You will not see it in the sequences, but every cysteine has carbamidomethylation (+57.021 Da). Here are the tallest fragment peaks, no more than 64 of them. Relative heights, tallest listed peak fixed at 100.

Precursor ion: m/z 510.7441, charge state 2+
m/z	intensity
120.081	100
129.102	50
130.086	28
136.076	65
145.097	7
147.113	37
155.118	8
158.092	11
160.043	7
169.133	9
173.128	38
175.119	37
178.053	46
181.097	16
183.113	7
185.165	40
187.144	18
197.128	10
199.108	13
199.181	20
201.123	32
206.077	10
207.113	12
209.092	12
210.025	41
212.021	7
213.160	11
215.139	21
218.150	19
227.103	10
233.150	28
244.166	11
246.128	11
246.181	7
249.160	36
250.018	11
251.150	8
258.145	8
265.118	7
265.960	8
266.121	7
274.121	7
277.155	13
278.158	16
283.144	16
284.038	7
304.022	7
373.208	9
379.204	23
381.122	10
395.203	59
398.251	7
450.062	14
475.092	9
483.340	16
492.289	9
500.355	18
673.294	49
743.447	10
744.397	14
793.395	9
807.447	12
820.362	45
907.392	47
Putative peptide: LSFYDGYR
Match probability: 99%
Monoisotopic mass: 1019.4712 Da
Precursor mass error: +2.4 ppm
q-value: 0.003
Measured neutral mass: 1019.474 Da
Specificity: one end was not made by the enzyme
Order taken from the database: Y4-D5, G6-Y7
Peaks accounted for: 120.081 Imm-F, 136.076 Imm-Y, 158.092 y1-NH3, 173.128 a2, 175.119 y1, 183.113 b2-H2O, 201.123 b2, 395.203 y3, 673.294 y5, 820.362 y6, 907.392 y7

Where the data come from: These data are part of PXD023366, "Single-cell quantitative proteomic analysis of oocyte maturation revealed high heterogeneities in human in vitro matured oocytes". The sample was prepared from Homo sapiens. Experimental condition: material: oocyte (single cell); time: germinal vesicle stage; treatment: none (immature). Protease for the digest: trypsin. These are HCD spectra acquired on Q Exactive HF.